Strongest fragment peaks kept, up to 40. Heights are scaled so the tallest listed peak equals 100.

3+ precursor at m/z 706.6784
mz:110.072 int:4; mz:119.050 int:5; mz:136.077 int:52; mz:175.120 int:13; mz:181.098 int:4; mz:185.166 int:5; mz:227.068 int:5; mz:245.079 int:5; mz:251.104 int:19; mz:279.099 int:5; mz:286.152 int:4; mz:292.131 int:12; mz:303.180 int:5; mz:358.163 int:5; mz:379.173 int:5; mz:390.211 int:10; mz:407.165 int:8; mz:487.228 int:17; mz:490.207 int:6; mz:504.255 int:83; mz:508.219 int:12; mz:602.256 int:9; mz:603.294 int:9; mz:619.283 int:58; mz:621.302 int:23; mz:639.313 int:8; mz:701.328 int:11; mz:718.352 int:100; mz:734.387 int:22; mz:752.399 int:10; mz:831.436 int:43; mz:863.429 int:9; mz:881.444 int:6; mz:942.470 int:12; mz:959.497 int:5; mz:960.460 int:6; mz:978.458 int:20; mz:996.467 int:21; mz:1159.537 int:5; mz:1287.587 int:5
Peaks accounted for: 175.120 y1, 303.180 y2, 390.211 y3, 504.255 y4, 619.283 y5, 718.352 y6, 831.436 y7, 959.497 y8, 639.313 b6, 752.399 b7, 881.444 b8, 996.467 b9, 1159.537 b10, 1287.587 b11, 286.152 y2-NH3, 487.228 y4-NH3, 602.256 y5-NH3, 701.328 y6-NH3, 942.470 y8-NH3, 407.165 b4-H2O, 508.219 b5-H2O, 621.302 b6-H2O, 734.387 b7-H2O, 863.429 b8-H2O, 978.458 b9-H2O, 227.068 ED-H2O internal, 245.079 ED internal, 251.104 DY-CO internal, 279.099 DY internal, 292.131 YQ internal, 358.163 LED internal, 110.072 Imm-H, 136.077 Imm-Y
ID: Q(+0.98)TGHTLLEDYQIVDNSQR (0.99)
Modifications: deamidation on Q1 | Formula: C89H140N26O34 | Theoretical neutral mass: 2117.0025 Da | Share of listed intensity explained: 94% | Observed mass: 2117.013 Da | Residues the ladder does not order: Q1-L6

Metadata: Source organism: Homo sapiens. Fragmentation by HCD.